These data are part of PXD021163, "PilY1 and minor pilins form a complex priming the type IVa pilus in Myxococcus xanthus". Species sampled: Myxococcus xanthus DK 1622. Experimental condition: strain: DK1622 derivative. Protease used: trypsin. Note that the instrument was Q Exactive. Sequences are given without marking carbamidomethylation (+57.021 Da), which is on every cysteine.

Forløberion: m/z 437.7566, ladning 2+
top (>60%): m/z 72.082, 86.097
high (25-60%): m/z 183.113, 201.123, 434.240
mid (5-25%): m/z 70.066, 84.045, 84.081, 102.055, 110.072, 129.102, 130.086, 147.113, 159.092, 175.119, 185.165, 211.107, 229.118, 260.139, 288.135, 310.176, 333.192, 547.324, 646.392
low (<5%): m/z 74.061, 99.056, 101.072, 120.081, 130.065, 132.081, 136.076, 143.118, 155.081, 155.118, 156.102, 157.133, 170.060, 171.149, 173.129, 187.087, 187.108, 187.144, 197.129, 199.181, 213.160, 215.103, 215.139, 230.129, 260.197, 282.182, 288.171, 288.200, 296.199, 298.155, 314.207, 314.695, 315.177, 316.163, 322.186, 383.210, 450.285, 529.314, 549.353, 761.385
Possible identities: {"EVVLTWK": "99%"}
Molecular formula: C42H67N9O11 | Calculated monoisotopic mass: 873.4960 Da | Precursor error: +3.0 ppm | Intensity explained: 77% | Bonds covered: 5 of 6 | Source protein: Peptidase, M14 family (MXAN_0964, Q1DDP8) | Protein positions: 337-343 | Order not shown by the fragments: E1-V2
Interpreted peaks: imm(V) (72.082), imm(T) (74.061), imm(E-H2O) (84.045), imm(K-NH3) (84.081), imm(L/I) (86.097), a1 (102.055), y1-H2O (129.102), y1-NH3 (130.086), y1 (147.113), imm(W) (159.092), internal-VL-CO (185.165), internal-LT-CO (187.144), internal-LT-H2O (197.129), a2 (201.123), b2-H2O (211.107), internal-VL (213.160), internal-LT (215.139), b2 (229.118), internal-TW-CO (260.139), internal-TW (288.135), internal-VLT-H2O (296.199), b3-H2O (310.176), internal-VLT (314.207), y5-H2O²⁺ (314.695), y2-NH3 (316.163), y2 (333.192), y3 (434.240), y4-H2O (529.314), y4 (547.324), y5 (646.392)